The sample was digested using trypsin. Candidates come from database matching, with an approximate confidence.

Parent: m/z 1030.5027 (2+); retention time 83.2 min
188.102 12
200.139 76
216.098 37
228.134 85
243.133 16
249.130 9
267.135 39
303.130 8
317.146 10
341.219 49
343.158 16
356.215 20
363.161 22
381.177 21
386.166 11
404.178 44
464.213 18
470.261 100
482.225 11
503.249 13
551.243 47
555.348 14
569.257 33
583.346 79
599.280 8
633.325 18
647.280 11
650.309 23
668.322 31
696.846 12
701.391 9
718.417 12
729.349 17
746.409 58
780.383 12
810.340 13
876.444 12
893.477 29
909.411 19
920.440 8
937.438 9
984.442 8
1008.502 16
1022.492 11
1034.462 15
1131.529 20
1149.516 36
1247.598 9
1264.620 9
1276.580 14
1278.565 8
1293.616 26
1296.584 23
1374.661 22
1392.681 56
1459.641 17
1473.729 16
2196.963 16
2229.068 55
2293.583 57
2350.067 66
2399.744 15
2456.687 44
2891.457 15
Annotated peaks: 188.10 -> TN-28 internal; 200.14 -> a(2); 216.10 -> TN internal; 228.13 -> b(2); 243.13 -> IE internal; 267.14 -> y(2); 303.13 -> STN internal; 317.15 -> TNT internal; 341.22 -> b(3); 381.18 -> y(3); 404.18 -> STNT internal; 464.21 -> y(4)-18; 470.26 -> b(4); 482.23 -> y(4); 551.24 -> y(5)-18; 555.35 -> a(5); 569.26 -> y(5); 583.35 -> b(5); 650.31 -> y(6)-18; 668.32 -> y(6); 718.42 -> a(6); 746.41 -> b(6); 876.44 -> b(7)-17; 893.48 -> b(7); 920.44 -> y(9)-18; 1008.50 -> b(8); 1149.52 -> y(11)-18; 1276.58 -> b(11)-17; 1293.62 -> b(11); 1296.58 -> y(12)-18; 1374.66 -> b(12)-18; 1392.68 -> b(12); 1459.64 -> y(13)-18; 1473.73 -> b(13)-18
Sequences that fit: {"NIIELYFDNGNVVSTNTF": 0.99}
PTMs: none | Molecular formula: C93H138N22O31 | Explained intensity: 66% | Cleavages seen: 13 of 17 | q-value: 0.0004